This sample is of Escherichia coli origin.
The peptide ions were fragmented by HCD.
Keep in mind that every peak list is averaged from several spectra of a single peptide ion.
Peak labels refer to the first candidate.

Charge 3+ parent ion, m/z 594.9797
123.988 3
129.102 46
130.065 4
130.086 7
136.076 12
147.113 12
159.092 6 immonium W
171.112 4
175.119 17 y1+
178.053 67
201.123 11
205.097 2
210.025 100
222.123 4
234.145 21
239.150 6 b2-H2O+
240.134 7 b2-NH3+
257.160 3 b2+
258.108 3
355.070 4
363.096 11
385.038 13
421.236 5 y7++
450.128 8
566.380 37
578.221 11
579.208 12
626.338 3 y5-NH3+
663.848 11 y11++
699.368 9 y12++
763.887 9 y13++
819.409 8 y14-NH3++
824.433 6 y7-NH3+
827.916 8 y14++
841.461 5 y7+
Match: KQEAPTWTPTPNTRR, good, 90%
Mods: none
Theoretical neutral mass: 1781.9173 Da
Intensity explained: 21%
Protein: Probable L,D-transpeptidase ErfK/SrfK (erfK, P39176)
Residues: 142-156
Stretches of unproven order: P5-T8, P9-R14